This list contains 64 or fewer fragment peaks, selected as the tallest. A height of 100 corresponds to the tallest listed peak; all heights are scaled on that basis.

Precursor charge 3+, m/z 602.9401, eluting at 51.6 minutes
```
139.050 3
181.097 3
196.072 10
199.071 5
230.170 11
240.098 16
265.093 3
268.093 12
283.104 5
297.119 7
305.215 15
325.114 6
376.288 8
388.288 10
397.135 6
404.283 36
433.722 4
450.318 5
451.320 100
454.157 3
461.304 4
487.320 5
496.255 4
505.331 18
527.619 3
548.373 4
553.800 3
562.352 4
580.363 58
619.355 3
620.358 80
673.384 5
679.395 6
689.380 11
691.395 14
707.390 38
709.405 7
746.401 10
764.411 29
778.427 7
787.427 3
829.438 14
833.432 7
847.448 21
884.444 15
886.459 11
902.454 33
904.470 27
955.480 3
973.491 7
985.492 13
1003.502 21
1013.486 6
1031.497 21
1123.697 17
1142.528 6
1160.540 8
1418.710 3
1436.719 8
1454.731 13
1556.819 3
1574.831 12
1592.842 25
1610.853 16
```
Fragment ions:
m/z 451.32: y1
m/z 580.36: y2
m/z 709.41: y3
m/z 404.28: b1
m/z 505.33: b2
m/z 620.36: b3
m/z 707.39: b4
m/z 764.41: b5
m/z 562.35: y2-H2O
m/z 691.40: y3-H2O
m/z 778.43: y4-H3PO4
m/z 487.32: b2-H2O
m/z 689.38: b4-H2O
m/z 746.40: b5-H2O
m/z 833.43: b6-H3PO4
m/z 376.29: a1
m/z 679.40: a4
m/z 305.22: intact tag
Proposed peptides:
#1 [TMTpro]-VTDSGS[Phospho]S[Phospho]EEK[TMTpro] 99%
Chemical formula: C56[13C]14H119N13[15N]4O33P2; Monoisotopic mass: 1805.7983 Da; Precursor error: +0.1 ppm; Cleavages seen: 8 of 9; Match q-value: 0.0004; Species: Mus musculus; Stretches of unproven order: none

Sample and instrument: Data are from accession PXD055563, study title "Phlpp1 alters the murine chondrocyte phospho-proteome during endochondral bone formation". This one is from Mus musculus. The sample: material: chondrocytes; extract: phosphopeptide enriched (Fe-NTA); fraction: 10. The sample was digested using trypsin. Note that the instrument was Orbitrap Fusion Lumos.